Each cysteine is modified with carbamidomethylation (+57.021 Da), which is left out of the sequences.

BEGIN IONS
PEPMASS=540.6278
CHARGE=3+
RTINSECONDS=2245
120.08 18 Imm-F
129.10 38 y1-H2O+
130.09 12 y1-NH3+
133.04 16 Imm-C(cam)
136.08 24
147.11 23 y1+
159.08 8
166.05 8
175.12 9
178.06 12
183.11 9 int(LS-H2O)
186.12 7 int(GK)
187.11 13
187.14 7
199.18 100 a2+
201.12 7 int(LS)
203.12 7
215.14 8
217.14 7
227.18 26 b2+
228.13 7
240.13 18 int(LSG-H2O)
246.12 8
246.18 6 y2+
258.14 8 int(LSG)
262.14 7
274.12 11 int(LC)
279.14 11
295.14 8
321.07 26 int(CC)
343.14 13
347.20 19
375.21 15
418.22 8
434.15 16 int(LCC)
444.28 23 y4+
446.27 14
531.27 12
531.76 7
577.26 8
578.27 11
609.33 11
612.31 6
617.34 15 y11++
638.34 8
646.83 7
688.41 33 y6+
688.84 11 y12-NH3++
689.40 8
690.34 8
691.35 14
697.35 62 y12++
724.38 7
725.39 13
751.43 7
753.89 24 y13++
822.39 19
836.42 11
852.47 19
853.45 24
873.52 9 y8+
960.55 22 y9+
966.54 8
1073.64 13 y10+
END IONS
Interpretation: LLCCLSGKPFPTVK - 99%
Mods: only the fixed ones
Chemical formula: C73H122N18O19S2
Calculated mass: 1618.8575 Da
Mass error: +2.5 ppm
Share of listed intensity explained: 57%
Backbone bonds with an ion: 10 of 13
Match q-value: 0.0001
Protein match: non-specific serine/threonine protein kinase (PSYICH_LOCUS4557, A0A9P0CR31)
Taxon: Psylliodes chrysocephalus
Observed mass: 1618.862 Da

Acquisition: Sample origin: Psylliodes chrysocephalus. Sample conditions: material: whole body, adult females (pool of 4). Enzyme used for proteolysis: trypsin. How were the spectra acquired? On Q Exactive, using HCD.